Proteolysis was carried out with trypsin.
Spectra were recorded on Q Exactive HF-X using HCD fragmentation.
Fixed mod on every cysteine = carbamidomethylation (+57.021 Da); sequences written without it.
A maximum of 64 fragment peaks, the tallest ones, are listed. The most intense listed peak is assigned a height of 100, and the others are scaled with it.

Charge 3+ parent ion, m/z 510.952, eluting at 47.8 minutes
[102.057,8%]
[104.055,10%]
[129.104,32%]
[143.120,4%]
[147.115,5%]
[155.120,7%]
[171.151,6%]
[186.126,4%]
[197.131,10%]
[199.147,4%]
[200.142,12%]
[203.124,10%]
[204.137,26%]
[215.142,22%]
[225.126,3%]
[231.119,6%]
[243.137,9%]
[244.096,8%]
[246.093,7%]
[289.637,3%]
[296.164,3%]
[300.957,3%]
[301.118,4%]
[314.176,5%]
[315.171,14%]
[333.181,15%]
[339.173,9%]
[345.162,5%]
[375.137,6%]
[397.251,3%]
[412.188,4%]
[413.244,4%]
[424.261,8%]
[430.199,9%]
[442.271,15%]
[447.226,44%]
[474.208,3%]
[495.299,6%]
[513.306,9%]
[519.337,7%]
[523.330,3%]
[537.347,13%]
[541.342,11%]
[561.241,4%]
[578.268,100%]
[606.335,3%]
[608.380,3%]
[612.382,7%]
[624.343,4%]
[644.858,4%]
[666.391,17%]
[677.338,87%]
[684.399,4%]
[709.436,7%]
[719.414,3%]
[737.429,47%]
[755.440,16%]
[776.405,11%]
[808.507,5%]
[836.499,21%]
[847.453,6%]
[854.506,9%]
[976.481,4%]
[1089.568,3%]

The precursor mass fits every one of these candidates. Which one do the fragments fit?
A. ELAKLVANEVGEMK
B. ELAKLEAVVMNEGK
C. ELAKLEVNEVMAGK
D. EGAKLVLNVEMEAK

The answer is B.

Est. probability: 0.99
Peak annotations: 147.115 is y1, 204.137 is y2, 333.181 is y3, 447.226 is y4, 578.268 is y5, 289.637 is y5(2+), 677.338 is y6, 339.173 is y6(2+), 776.405 is y7, 976.481 is y9, 1089.568 is y10, 644.858 is y12(2+), 243.137 is b2, 314.176 is b3, 442.271 is b4, 684.399 is b6, 755.440 is b7, 854.506 is b8, 129.104 is y1-H2O, 186.126 is y2-H2O, 315.171 is y3-H2O, 430.199 is y4-NH3, 561.241 is y5-NH3, 225.126 is b2-H2O, 296.164 is b3-H2O, 424.261 is b4-H2O, 537.347 is b5-H2O, 666.391 is b6-H2O, 737.429 is b7-H2O, 836.499 is b8-H2O, 102.057 is a1, 215.142 is a2, 171.151 is int VV-CO, 199.147 is int VV, 200.142 is int AK, 203.124 is int VM-CO, 231.119 is int VM, 244.096 is int NE, 246.093 is int MN, 301.118 is int NEG, 345.162 is int VMN, 375.137 is int MNE, 413.244 is int LEAV, 474.208 is int VMNE, 104.055 is Imm-M